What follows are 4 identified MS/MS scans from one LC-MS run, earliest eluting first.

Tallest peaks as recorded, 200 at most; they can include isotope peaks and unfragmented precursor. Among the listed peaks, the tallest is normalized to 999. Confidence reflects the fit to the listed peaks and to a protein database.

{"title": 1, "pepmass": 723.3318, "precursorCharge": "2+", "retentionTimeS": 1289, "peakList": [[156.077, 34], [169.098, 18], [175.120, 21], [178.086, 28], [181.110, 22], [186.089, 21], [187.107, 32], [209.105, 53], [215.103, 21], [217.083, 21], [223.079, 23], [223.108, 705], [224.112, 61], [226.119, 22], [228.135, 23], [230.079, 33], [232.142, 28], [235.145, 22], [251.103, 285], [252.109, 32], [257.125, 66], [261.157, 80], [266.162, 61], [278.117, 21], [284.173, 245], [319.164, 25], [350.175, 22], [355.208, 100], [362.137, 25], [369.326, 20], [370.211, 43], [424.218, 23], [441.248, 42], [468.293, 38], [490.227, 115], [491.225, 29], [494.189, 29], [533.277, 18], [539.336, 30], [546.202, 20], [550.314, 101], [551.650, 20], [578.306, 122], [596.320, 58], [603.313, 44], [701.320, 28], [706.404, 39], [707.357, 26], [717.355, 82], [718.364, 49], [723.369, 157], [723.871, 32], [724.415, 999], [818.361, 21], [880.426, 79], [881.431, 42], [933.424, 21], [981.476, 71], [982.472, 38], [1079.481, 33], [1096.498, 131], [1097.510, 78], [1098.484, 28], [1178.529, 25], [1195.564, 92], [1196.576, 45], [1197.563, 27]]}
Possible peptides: {"SYVDTYNINDNK": 0.99}
Molecular formula: C62H92N16O24
Mass error: +1.4 ppm
Peak annotations: 261.16 y2, 490.23 y4, 603.31 y5, 717.36 y6, 880.43 y7, 981.48 y8, 1096.50 y9, 1195.56 y10, 251.10 b2, 350.18 b3, 1079.48 y9-NH3, 1178.53 y10-NH3, 223.11 a2, 187.11 internal VD-CO, 215.10 internal VD, 217.08 internal DT, 228.14 internal NI, 230.08 internal ND, 278.12 internal YN, 494.19 internal DTYN, 224.11 a2+i, 252.11 b2+i, 718.36 y6+i, 881.43 y7+i, 982.47 y8+i, 1097.51 y9+i, 1196.58 y10+i

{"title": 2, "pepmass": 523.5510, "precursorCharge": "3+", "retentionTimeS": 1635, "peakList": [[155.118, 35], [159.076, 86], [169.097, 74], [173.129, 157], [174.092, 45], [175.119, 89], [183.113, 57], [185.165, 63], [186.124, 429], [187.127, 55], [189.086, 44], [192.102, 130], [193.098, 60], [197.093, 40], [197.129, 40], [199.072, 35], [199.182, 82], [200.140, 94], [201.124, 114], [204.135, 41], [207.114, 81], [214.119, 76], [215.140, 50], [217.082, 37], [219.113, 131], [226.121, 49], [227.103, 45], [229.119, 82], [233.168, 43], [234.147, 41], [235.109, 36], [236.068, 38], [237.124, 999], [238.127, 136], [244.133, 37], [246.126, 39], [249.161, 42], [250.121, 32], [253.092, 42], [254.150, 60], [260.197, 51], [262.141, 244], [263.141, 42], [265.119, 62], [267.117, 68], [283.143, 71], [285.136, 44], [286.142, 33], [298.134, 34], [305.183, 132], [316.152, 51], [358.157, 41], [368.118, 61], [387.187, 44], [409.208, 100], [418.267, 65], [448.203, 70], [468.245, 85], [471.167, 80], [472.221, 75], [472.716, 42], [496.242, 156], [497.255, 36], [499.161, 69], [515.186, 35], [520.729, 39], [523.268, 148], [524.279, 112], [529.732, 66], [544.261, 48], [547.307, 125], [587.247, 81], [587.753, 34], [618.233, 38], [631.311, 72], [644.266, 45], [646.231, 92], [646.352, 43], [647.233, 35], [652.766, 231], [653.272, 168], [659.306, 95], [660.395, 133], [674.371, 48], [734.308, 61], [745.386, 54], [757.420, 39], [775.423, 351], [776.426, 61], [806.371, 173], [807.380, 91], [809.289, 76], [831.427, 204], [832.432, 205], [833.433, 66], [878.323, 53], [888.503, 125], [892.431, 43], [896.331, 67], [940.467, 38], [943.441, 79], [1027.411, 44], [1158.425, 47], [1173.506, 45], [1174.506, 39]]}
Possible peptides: {"TYMDDHFYSFDK": 0.99}
Molecular formula: C72H93N15O23S
Mass error: +1.4 ppm
Peak annotations: 262.14 y2, 409.21 y3, 496.24 y4, 659.31 y5, 806.37 y6, 943.44 y7, 472.22 y7(2+), 529.73 y8(2+), 1173.51 y9, 587.25 y9(2+), 652.77 y10(2+), 734.31 y11(2+), 265.12 b2, 244.13 y2-H2O, 520.73 y8-H2O(2+), 644.27 y10-NH3(2+), 237.12 a2, 368.12 internal DDH, 448.20 internal HFY, 499.16 internal MDDH, 238.13 a2+i, 263.14 y2+i, 587.75 y9(2+)+i, 653.27 y10(2+)+i, 807.38 y6+i, 1174.51 y9+i

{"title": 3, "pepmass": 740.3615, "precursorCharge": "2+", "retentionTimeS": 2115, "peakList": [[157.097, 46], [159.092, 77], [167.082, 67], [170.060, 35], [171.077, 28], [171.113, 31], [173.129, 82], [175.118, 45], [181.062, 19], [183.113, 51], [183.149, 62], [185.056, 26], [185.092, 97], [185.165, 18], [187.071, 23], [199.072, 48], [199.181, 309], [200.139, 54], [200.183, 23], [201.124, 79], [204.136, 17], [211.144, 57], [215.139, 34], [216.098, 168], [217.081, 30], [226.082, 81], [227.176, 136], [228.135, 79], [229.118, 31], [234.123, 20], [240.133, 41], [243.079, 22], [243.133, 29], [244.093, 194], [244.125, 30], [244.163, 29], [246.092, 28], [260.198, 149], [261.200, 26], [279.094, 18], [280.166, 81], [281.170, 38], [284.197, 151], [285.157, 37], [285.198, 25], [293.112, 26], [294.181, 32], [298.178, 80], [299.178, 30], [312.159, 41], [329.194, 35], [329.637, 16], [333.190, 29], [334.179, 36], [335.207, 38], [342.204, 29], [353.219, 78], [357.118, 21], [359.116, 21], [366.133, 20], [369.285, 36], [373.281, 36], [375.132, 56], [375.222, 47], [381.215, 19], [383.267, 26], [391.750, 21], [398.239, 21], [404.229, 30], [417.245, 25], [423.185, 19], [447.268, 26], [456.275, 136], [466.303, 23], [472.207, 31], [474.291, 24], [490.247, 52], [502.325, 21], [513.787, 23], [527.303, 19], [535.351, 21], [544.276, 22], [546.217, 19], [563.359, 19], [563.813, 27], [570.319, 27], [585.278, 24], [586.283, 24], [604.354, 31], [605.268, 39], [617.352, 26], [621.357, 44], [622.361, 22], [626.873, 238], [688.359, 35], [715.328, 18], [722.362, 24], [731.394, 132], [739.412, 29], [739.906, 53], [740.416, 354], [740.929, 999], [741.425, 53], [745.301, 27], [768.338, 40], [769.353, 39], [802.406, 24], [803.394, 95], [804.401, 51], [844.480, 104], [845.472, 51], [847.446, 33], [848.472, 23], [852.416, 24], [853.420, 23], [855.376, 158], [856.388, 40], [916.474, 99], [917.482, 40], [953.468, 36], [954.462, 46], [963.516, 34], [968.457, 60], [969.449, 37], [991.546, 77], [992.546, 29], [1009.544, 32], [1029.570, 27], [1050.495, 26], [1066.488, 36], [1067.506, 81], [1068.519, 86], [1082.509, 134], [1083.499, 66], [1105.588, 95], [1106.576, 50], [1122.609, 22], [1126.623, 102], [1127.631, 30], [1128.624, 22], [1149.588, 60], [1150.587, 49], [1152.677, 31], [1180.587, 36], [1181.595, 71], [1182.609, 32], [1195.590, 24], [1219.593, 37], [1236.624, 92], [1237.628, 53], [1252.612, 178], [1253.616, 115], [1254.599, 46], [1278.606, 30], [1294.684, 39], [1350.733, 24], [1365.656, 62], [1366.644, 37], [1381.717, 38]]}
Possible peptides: {"NEMNFLNDEILK": 0.99}
Molecular formula: C64H102N16O22S
Mass error: +0.6 ppm
Peak annotations: 260.20 y2, 373.28 y3, 502.33 y4, 617.35 y5, 731.39 y6, 844.48 y7, 991.55 y8, 1105.59 y9, 1236.62 y10, 244.09 b2, 375.13 b3, 1219.59 y10-NH3, 226.08 b2-H2O, 357.12 b3-H2O, 216.10 a2, 472.21 internal LNDE, 261.20 y2+i, 992.55 y8+i, 1237.63 y10+i

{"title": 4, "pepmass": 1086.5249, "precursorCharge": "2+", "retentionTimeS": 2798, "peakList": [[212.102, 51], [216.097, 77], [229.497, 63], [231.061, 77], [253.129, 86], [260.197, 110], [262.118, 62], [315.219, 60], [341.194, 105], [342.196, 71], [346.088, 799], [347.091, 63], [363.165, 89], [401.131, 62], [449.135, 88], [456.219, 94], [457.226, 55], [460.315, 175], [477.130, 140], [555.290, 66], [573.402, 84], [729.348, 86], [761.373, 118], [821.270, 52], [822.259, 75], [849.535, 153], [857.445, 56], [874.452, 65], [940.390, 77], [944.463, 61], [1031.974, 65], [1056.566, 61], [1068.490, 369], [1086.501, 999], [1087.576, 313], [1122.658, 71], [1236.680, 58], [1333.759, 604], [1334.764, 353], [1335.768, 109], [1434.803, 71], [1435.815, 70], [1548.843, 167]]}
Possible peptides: {"DDDMFNTPNC[+57.0215]IYLLSILK": 0.99}
Molecular formula: C96H150N22O31S2
Mass error: +3.4 ppm
Peak annotations: 260.20 y2, 460.32 y4, 573.40 y5, 849.54 y7, 1122.66 y9, 1333.76 y11, 1434.80 y12, 1548.84 y13, 231.06 b2, 346.09 b3, 477.13 b4, 821.27 b7-H2O, 822.26 b7-NH3, 449.14 a4, 212.10 internal PN, 216.10 internal NT, 262.12 internal FN, 363.17 internal FNT, 347.09 b3+i, 1334.76 y11+i, 1335.77 y11+2i, 1435.82 y12+i

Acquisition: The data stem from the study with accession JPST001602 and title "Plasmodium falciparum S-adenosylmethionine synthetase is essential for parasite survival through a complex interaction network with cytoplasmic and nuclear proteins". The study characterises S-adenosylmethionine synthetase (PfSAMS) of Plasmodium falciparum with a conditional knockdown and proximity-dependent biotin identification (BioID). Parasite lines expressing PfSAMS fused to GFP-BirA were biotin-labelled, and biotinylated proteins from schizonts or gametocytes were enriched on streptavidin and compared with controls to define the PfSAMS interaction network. Biotin labelling (50 µM); streptavidin bead enrichment; SP3 tryptic digestion; nanoLC on HSS-T3 C18 with a 40-min gradient; Orbitrap Exploris 480 positive-mode DDA Top10; label-free quantification in MaxQuant; three technical replicates. Sample conditions: organism: Plasmodium falciparum; strain: NF54; extract: streptavidin pull-down of biotinylated proteins; method: nanoLC-MS/MS Orbitrap Exploris 480 DDA positive mode. enzyme=trypsin. MS2 fragmentation method: HCD.